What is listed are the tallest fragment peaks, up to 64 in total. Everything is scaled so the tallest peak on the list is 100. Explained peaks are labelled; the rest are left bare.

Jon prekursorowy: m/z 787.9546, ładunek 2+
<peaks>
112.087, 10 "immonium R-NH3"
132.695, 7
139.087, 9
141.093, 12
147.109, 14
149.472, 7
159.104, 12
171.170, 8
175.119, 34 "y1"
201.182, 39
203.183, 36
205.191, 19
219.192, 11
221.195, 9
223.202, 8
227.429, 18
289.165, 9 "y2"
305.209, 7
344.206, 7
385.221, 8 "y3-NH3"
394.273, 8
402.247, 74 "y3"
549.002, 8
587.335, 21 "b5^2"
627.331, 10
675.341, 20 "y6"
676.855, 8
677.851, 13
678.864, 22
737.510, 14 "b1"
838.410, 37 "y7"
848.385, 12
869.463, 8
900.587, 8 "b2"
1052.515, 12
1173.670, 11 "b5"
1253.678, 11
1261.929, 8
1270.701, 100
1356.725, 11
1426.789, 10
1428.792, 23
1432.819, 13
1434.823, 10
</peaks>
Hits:
1) (itraq8)-K(itraq8)YGTDLNR (prob. 0.95)
Monoisotopic mass: 1573.9038 Da
Error: -5.8 ppm
Backbone bonds with an ion: 5 of 7
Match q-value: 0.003
Measured neutral mass: 1573.895 Da

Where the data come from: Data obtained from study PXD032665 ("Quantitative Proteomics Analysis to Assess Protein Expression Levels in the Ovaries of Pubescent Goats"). Origin (species): Capra hircus. Sample conditions: strain: Anhui white goat; material: ovary; itraq mix: prepubertal and pubertal ovaries. Digested with trypsin. MS/MS acquired on Q Exactive HF.